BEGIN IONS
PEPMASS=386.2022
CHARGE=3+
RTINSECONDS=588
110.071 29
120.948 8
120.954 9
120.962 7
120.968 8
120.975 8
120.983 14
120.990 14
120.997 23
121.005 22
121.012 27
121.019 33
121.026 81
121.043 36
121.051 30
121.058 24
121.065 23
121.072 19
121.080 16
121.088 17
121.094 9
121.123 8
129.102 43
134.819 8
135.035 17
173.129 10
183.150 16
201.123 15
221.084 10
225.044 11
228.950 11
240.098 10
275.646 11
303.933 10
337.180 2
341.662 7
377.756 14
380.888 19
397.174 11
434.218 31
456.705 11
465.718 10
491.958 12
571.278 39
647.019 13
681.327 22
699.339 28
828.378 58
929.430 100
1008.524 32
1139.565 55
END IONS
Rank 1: KVTEQHRQM, probability 0.99
Calculated monoisotopic mass: 1155.5819 Da
Protein match: Insulin-like growth factor-binding protein 2 (IGFBP2, P18065)
Taxon: Homo sapiens
Order taken from the database: K1-V2, R7-M9
Marked peaks: 110.071: imm(H) | 341.662: y5-NH3(2+) | 434.218: y3 | 456.705: y7-NH3(2+) | 571.278: y4 | 699.339: y5 | 828.378: y6 | 929.430: y7

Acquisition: Source organism: Homo sapiens. Experimental condition: material: primary tumor tissue (colon); clinical group: colorectal signet ring cell carcinoma; extract: HLA class I peptides (W6/32 immunoprecipitation). Proteolytic digestion was not part of the sample preparation. Instrument: Orbitrap Ascend.